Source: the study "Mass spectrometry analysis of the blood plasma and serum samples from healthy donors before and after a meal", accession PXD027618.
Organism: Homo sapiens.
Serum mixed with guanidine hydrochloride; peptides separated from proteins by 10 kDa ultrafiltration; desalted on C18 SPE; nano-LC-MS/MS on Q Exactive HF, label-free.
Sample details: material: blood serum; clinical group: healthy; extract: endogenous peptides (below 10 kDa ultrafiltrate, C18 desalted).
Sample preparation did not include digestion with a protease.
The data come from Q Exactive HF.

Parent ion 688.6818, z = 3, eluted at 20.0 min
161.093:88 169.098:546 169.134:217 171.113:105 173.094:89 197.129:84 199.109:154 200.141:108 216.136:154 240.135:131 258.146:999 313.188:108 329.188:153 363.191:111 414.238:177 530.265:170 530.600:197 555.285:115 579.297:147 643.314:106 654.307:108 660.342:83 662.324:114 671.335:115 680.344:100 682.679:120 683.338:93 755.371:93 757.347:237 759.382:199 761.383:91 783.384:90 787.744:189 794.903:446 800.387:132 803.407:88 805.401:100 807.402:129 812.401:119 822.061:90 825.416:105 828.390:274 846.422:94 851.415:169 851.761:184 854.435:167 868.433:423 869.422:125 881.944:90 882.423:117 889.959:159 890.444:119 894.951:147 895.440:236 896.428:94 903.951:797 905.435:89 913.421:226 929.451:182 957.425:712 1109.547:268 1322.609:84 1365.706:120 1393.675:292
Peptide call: TPSKPASADGHRGPSAAFAPAA, probable, 90%
PTMs: none
Formula: C89H138N28O29
Error: +2.5 ppm
Bonds covered: 9 of 21
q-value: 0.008
Protein match: Proto-oncogene tyrosine-protein kinase Src (SRC, P12931)
Residues: 37-58
Organism: Homo sapiens
Observed mass: 2063.024 Da
Stretches of unproven order: T1-P2, P5-P14, S15-A16
Fragment assignments: 161.093 (y2), 171.113 (a2), 199.109 (b2), 240.135 (y3-H2O), 258.146 (y3), 313.188 (int(PSK)), 329.188 (y4), 414.238 (b4), 654.307 (y14-NH3++), 671.335 (b14-H2O++), 680.344 (b14++), 682.679 (p-H2O+++), 759.382 (b16++), 794.903 (b17++), 868.433 (b18++), 889.959 (y19++), 894.951 (b19-H2O++), 895.440 (b19-NH3++), 903.951 (b19++)
Likely interfering peptide: LREDENAEPVGTTYQKTD [z=3] - 363.191 (y3), 643.314 (b5), 757.347 (b6), 828.390 (b7)